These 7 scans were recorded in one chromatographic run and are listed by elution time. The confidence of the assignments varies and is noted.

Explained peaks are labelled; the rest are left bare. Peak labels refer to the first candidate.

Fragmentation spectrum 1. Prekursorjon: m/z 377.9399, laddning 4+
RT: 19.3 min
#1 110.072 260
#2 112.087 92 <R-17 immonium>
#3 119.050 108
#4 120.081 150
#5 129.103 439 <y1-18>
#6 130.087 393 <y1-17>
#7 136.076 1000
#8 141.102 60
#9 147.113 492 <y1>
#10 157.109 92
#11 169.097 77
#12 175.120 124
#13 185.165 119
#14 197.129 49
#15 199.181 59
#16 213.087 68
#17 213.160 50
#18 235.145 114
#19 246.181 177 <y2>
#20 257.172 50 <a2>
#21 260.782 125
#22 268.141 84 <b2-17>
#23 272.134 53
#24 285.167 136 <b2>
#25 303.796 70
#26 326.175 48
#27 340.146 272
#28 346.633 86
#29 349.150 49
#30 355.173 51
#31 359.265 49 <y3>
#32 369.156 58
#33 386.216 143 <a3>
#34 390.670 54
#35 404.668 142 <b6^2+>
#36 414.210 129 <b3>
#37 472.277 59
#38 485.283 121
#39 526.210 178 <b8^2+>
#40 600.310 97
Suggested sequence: RQEINEENVIVK and a calcium ion in place of two protons (+37.947 Da), position not fixed by the fragments, 90%
Neutral mass: 1507.730 Da

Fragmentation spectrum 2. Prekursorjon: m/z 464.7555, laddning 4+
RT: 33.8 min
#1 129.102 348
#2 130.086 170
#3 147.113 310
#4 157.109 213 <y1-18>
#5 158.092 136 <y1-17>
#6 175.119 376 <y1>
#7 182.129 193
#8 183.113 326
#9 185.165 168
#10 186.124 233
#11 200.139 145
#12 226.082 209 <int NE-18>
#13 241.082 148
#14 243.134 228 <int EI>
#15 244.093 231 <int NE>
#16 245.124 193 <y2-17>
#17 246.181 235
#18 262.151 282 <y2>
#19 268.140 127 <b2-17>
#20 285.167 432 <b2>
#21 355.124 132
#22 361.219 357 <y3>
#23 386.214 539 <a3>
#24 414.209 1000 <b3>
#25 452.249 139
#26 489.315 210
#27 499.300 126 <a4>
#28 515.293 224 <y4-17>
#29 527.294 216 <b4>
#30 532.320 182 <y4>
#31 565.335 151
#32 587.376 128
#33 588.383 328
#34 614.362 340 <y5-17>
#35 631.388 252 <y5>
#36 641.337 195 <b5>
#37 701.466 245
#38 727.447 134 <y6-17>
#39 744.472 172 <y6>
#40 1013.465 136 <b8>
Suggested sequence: RQEINEENVIVK[Carbamyl]VSR, 90%
Chemical formula: C77H134N26O27 | Monoisotopic mass: 1854.9912 Da | Precursor mass error: +0.9 ppm | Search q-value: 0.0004 | Neutral mass: 1854.993 Da

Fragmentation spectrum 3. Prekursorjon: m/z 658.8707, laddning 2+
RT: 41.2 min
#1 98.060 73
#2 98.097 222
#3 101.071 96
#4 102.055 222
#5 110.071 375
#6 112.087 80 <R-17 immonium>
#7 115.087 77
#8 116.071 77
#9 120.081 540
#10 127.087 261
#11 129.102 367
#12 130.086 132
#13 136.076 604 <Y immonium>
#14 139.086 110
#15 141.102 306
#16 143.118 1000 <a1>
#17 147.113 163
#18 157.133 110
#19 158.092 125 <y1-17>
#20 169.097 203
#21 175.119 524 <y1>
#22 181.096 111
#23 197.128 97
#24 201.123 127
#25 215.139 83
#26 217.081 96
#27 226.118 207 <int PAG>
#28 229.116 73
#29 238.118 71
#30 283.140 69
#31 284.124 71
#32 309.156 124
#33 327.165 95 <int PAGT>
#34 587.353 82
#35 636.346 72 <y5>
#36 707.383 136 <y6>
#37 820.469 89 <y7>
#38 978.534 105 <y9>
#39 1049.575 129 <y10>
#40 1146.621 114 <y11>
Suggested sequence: [Carbamidomethyl]-LPAGTIAYLANR, 90%
Chemical formula: C59H97N17O17 | Monoisotopic mass: 1315.7248 Da | Precursor mass error: +1.5 ppm | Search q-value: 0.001 | Neutral mass: 1315.727 Da

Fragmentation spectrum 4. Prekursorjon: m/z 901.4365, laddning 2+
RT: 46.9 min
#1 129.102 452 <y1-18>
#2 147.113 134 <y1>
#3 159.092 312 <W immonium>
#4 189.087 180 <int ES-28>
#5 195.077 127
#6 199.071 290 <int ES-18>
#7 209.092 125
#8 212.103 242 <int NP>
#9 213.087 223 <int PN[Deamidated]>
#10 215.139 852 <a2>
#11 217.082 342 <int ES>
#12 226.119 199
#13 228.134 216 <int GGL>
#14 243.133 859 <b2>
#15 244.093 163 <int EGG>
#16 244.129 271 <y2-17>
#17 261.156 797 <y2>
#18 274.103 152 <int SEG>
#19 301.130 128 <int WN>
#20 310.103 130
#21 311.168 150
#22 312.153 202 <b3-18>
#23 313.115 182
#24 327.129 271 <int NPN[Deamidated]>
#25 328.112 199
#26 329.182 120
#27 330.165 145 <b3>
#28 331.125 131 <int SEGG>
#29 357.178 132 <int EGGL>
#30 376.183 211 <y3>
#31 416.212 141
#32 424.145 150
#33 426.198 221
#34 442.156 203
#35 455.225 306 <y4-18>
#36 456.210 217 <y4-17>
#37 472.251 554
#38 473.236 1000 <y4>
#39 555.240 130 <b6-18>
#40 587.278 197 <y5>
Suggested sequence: IESEGGLIETWNPN[Deamidated]NK, 70%; alternatively IESEGGLIETWNPNN[Deamidated]K, 10%; alternatively IESEGGLIETWN[Deamidated]PNNK, 5%
Localization is not certain.
Neutral mass: 1800.858 Da

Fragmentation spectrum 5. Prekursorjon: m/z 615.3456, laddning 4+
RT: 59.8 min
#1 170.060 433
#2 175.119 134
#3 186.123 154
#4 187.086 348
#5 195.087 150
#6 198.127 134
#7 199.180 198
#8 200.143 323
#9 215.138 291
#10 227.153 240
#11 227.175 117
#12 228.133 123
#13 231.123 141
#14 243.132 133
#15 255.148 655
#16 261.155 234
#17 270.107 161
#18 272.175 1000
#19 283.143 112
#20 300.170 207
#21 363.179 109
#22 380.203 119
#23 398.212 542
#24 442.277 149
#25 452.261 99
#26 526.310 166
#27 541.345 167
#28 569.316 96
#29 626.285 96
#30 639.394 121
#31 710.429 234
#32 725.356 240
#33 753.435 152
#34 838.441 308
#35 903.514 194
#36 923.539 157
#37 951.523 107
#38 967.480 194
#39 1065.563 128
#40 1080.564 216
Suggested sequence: none found
Neutral mass: 2457.353 Da

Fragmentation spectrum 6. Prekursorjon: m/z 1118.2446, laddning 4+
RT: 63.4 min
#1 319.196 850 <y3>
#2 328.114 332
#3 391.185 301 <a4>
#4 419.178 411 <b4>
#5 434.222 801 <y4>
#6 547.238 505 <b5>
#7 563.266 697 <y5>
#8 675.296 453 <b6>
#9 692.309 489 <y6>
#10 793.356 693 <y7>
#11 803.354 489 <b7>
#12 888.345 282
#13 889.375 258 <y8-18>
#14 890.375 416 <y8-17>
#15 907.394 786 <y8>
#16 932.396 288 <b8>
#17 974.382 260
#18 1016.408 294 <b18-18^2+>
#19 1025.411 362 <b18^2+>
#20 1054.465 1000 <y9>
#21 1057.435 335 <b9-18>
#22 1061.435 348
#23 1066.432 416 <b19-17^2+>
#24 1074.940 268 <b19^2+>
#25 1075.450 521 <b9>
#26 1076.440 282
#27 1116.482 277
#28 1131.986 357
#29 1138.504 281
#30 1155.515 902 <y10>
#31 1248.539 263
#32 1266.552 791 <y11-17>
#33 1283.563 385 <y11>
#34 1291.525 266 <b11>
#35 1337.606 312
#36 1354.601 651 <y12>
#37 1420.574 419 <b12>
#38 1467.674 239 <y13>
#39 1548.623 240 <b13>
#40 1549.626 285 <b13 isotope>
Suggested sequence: SGHHQQQEE[Methyl]SEEQNEGNSVLSGFSSEFLAQTFNTEEDTAK, 40%; alternatively SGHHQQQEESE[Methyl]EQNEGNSVLSGFSSEFLAQTFNTEEDTAK, 30%; alternatively SGHHQQQE[Methyl]ESEEQNEGNSVLSGFSSEFLAQTFNTEEDTAK, 5%; alternatively SGHHQQQEESEE[Methyl]QNEGNSVLSGFSSEFLAQTFNTEEDTAK, 5%
Localization is not certain.
Neutral mass: 4468.949 Da

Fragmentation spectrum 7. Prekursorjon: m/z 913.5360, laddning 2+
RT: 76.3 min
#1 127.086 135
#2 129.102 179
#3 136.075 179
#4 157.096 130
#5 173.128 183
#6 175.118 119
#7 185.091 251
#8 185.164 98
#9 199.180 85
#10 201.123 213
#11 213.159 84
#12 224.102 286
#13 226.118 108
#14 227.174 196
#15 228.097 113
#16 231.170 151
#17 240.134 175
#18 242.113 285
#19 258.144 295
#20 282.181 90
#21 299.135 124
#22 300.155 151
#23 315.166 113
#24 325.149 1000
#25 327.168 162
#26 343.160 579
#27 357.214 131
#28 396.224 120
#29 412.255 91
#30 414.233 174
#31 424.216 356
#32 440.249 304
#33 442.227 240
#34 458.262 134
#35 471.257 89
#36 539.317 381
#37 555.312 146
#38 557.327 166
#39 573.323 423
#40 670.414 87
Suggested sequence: no peptide assigned
Neutral mass: 1825.057 Da

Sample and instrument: The peptides result from digestion with trypsin. These are HCD spectra.